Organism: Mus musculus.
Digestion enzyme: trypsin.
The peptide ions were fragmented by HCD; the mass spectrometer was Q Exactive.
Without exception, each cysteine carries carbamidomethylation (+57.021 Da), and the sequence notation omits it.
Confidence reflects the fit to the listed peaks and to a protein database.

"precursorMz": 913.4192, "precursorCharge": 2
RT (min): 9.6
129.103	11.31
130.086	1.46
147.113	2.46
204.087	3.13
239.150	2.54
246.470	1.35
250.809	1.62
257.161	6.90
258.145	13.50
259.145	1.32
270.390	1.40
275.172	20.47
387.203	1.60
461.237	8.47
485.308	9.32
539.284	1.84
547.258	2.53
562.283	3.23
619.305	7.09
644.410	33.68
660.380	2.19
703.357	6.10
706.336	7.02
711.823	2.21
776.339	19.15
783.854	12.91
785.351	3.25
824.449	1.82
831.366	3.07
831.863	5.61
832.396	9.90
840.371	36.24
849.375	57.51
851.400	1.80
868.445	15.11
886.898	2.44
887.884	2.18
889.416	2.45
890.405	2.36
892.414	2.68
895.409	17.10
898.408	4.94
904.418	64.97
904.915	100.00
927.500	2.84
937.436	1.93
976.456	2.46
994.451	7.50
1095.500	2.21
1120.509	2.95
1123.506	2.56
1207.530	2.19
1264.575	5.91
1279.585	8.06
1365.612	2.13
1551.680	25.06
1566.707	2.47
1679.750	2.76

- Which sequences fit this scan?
  KMASEREGSGSSGTGEQK
Assignment confidence: 0.99

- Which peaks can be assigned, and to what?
  m/z 147.11: y1
m/z 275.17: y2
m/z 461.24: y4
m/z 562.28: y5
m/z 619.31: y6
m/z 706.34: y7
m/z 937.44: y10
m/z 994.45: y11
m/z 1123.51: y12
m/z 1279.59: y13
m/z 1566.71: y16
m/z 783.85: y16++
m/z 849.38: y17++
m/z 547.26: b5
m/z 703.36: b6
m/z 832.40: b7
m/z 889.42: b8
m/z 976.46: b9
m/z 1120.51: b11
m/z 1207.53: b12
m/z 1264.58: b13
m/z 1365.61: b14
m/z 711.82: b15++
m/z 1551.68: b16
m/z 776.34: b16++
m/z 1679.75: b17
m/z 840.37: b17++
m/z 129.10: y1-H2O
m/z 130.09: y1-NH3
m/z 257.16: y2-H2O
m/z 258.15: y2-NH3
m/z 831.37: b17-H2O++
m/z 831.86: b17-NH3++
m/z 904.42: precursor-H2O++
m/z 904.92: precursor-NH3++

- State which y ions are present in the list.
  y1, y2, y4, y5, y6, y7, y10, y11, y12, y13, y16 and y17.

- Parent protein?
  Stress-70 protein, mitochondrial (Hspa9, P38647), residues 654 to 671.

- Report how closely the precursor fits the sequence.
  With a calculated m/z of 913.4209, the error comes to -1.8 ppm.

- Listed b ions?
  b5, b6, b7, b8, b9, b11, b12, b13, b14, b15, b16 and b17.